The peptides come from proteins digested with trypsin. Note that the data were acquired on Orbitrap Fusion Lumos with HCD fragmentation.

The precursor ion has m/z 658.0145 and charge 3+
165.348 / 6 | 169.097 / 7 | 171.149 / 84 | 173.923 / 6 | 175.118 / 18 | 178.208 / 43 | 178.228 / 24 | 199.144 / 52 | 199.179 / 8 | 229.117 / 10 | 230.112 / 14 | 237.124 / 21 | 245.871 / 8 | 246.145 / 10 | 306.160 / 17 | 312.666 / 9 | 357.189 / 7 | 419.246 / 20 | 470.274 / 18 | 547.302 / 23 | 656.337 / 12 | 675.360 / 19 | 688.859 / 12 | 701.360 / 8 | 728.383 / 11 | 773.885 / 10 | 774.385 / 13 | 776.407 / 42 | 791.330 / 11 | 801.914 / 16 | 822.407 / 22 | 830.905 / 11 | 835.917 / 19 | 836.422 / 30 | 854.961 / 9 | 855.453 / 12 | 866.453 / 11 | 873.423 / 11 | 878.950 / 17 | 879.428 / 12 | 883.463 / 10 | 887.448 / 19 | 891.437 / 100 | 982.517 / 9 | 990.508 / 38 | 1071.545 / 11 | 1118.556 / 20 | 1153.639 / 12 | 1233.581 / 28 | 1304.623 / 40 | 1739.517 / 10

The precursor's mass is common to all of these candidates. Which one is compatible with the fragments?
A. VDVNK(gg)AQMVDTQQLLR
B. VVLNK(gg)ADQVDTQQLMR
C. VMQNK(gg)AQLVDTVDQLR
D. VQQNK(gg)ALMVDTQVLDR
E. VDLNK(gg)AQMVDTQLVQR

B, namely VVLNK(gg)ADQVDTQQLMR.

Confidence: 99%
What each peak is:
mz,ion
891.44,y(7)
171.15,a(2)
199.14,b(2)
776.41,y(6)
1304.62,y(11)
990.51,y(8)
1233.58,y(10)
547.30,y(4)
419.25,y(3)
1118.56,y(9)
887.45,y(14) 2+
675.36,y(5)
175.12,y(1)
470.27,int. LNK(gg)
306.16,y(2)
230.11,int. TQ
774.39,y(12) 2+ isotope
830.91,y(13) 2+
873.42,y(7)-H2O
773.89,y(12) 2+
982.52,b(8)
357.19,int. NK(gg)